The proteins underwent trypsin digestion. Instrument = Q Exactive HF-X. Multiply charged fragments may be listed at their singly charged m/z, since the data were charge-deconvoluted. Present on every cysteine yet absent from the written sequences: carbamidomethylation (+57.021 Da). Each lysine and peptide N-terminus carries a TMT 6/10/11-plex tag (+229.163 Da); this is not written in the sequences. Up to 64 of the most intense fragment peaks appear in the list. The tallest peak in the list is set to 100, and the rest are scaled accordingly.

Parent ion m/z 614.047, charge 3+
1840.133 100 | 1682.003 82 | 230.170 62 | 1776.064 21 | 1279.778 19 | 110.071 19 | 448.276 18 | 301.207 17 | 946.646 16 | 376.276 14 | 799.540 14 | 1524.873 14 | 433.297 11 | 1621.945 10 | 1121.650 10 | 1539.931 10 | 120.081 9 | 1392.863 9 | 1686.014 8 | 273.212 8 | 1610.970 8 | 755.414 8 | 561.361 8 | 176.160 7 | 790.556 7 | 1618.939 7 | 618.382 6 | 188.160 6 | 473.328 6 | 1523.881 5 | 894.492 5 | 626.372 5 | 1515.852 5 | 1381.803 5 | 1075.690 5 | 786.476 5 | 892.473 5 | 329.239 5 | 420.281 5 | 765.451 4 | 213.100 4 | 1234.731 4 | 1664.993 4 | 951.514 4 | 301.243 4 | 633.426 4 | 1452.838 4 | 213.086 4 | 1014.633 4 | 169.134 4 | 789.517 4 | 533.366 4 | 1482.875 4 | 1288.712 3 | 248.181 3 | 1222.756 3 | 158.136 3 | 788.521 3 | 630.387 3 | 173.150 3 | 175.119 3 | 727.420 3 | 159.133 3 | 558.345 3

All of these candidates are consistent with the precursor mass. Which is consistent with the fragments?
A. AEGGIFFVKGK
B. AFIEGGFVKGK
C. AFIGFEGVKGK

C. Ion matches (b and y): 6 for A, 10 for B and 16 for C.

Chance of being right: 0.99
Fragment matches: y1 +K at 376.276, y2 +G at 433.297, y3 +K at 790.556, y5 +GV at 946.646, y6 +E at 1075.690, y7 +F at 1222.756, y8 +G at 1279.778, y9 +I at 1392.863, y10 +F at 1539.931, b1 +A at 301.207, b2 +F at 448.276, b3 +I at 561.361, b4 +G at 618.382, b5 +F at 765.451, b6 +E at 894.492, b7 +G at 951.514, a1 at 273.212, a2 at 420.281, a3 at 533.366, precursor at 1840.133, Imm-F at 120.081, tag ion at 230.170